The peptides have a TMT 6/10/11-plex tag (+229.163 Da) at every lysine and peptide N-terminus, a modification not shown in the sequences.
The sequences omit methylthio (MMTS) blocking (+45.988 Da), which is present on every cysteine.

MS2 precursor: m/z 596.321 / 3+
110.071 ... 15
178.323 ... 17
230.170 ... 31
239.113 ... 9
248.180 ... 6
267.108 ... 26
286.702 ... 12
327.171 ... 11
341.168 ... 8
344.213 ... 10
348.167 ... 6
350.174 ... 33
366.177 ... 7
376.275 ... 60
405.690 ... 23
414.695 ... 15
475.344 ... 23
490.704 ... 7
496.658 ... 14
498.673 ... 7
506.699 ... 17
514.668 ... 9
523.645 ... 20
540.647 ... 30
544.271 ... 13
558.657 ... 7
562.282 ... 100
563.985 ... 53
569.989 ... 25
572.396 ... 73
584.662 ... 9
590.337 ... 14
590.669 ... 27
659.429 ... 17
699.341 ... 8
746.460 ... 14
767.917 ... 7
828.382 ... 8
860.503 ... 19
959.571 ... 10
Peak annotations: {"376.275": "y1+ +K", "475.344": "y2+ +V", "572.396": "y3+ +P", "286.702": "y3++", "659.429": "y4+ +S", "746.460": "y5+ +S", "860.503": "y6+ +N", "959.571": "y7+ +V", "344.213": "b1+ +N", "562.282": "b2+ +W[Dioxidation]", "699.341": "b3+ +H", "350.174": "b3++", "828.382": "b4+ +E", "414.695": "b4++", "544.271": "b2-H2O+", "341.168": "b3-H2O++", "405.690": "b4-H2O++", "239.113": "internal-HE-CO", "267.108": "internal-HE", "348.167": "internal-HEV-H2O", "366.177": "internal-HEV", "110.071": "imm(H)", "230.170": "tag ion"}
Call: NW[Dioxidation]HEVNSSPVK (0.90)
Mods: dioxidation on W2 | Chemical formula: C73[13C]8H125N19[15N]2O24 | Calculated monoisotopic mass: 1785.9415 Da | Backbone bonds with an ion: 10 of 10 | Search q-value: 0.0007 | From protein: Myomesin 2 (Myom2, Q14BI5) | Location: 756-766

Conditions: The sample is from Mus musculus. Experimental condition: strain: C57BL/6J; material: quadriceps muscle; extract: TiO2 phosphopeptide enrichment (acetyl-lysine flow-through); sex: female; mixed groups: young, aged, aged + Corylin, pooled reference. Digestion of the proteins employed trypsin. Which instrument? Orbitrap Fusion Lumos.